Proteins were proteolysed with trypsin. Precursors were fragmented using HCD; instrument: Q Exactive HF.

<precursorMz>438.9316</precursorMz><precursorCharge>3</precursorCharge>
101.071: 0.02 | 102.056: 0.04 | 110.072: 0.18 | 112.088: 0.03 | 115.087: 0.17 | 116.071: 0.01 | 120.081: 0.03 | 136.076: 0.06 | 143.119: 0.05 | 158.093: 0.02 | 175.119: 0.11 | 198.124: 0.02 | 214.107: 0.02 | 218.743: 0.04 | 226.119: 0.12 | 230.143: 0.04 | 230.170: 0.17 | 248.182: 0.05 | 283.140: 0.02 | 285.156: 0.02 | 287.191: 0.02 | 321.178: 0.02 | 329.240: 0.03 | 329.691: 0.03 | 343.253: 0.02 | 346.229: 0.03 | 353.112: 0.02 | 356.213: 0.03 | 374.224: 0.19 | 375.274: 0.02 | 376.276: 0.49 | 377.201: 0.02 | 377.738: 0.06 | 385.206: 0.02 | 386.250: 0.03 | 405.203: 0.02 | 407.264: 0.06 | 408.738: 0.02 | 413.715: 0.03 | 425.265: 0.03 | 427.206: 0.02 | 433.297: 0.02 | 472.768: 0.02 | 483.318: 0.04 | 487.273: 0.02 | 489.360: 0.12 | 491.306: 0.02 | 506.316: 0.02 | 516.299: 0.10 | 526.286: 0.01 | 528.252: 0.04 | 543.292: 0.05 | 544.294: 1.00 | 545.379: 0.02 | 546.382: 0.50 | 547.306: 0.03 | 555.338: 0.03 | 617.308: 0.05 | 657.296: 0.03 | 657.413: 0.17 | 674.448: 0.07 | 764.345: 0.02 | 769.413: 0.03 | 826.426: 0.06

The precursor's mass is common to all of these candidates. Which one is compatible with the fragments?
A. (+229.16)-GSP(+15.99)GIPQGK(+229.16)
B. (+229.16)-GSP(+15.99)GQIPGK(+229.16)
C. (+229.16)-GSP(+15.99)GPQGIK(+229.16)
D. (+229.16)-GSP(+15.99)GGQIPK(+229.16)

(C)

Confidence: 90%
Fragment annotation: 101.071 Q immonium, 198.124 internal-PQ-CO, 226.119 internal-PQ, 230.170 cleaved tag, 283.140 internal-GPQ, 287.191 b(1), 346.229 a(2), 356.213 b(2)-H2O, 374.224 b(2), 376.276 y(1), 377.738 y(5)-NH3++, 386.250 y(5)++, 487.273 b(3), 489.360 y(2), 516.299 a(4), 526.286 b(4)-H2O, 544.294 b(4), 546.382 y(3), 657.413 y(4)-NH3, 674.448 y(4), 826.426 b(7)